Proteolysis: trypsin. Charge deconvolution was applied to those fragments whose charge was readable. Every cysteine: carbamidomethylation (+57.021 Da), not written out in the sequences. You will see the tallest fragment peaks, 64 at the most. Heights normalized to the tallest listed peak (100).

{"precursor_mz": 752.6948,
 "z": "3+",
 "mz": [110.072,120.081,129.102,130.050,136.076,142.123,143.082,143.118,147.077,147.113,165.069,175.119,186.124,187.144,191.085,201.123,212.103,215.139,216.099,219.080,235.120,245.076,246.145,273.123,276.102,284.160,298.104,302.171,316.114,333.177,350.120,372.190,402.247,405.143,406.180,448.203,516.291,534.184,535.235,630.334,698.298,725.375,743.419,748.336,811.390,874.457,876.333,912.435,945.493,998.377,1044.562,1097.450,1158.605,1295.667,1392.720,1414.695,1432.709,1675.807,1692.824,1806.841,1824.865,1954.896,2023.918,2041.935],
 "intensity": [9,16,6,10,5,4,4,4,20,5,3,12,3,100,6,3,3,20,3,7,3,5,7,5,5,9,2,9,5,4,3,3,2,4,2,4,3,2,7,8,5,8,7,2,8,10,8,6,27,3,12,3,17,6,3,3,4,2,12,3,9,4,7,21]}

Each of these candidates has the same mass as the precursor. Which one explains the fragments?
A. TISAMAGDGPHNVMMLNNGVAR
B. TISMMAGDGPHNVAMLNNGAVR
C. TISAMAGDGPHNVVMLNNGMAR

B, peptide TISMMAGDGPHNVAMLNNGAVR. How many b and y ions match? 10 for A, 19 for B and 5 for C.

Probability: 99%
Annotated peaks: 187.144 a2 | 945.493 y9 | 2041.935 y20 | 215.139 b2 | 1158.605 y11 | 175.119 y1 | 1692.824 y17 | 1044.562 y10 | 874.457 y8 | 284.160 b3-18 | 110.072 imm. H | 302.171 b3 | 725.375 y14(2+) | 811.390 y16(2+) | 630.334 y6 | 2023.918 y20-18 | 743.419 y7 | 219.080 internal SM | 1295.667 y12 | 912.435 y18(2+) | 191.085 internal SM-28 | 1954.896 y19 | 1432.709 y14-17 | 201.123 internal IS | 1806.841 y18-17 | 516.291 y5 | 235.120 internal PH | 1392.720 y13 | 350.120 internal SMM | 748.336 b15-18(2+) | 1675.807 y17-17 | 402.247 y4